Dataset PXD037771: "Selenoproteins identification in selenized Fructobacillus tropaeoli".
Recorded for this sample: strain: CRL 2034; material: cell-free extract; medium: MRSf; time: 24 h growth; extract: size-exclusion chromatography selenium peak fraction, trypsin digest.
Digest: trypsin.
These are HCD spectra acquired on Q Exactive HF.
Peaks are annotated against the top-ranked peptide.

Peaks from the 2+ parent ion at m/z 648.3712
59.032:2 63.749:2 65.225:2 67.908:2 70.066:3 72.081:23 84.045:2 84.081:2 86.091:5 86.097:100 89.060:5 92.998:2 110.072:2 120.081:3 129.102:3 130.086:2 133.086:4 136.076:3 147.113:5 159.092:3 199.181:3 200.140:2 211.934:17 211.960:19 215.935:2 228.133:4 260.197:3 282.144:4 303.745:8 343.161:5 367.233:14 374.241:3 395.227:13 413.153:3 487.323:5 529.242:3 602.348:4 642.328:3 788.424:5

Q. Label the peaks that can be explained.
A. 147.113: y1+, 260.197: y2+, 374.241: y3+, 487.323: y4+, 602.348: y5+, 788.424: y6+, 282.144: b3+, 395.227: b4+, 129.102: y1-H2O+, 130.086: y1-NH3+, 84.045: a1+, 367.233: a4+, 200.140: int LN-CO, 228.133: int LN, 343.161: int DLN, 529.242: int WDLN, 84.081: immonium K-NH3, 86.097: immonium L/I, 159.092: immonium W

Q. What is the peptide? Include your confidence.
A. [-17.0265]-QGLLLWDLNIK, near certain

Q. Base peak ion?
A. m/z 86.097 is assigned as immonium L/I, that is, the immonium ion of leucine or isoleucine.

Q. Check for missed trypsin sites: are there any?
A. Count: 0.

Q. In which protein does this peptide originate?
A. Ribosome maturation factor RimP (rimP, A0ABN9YJ08), residues 20 to 30.

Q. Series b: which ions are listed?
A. b3 and b4.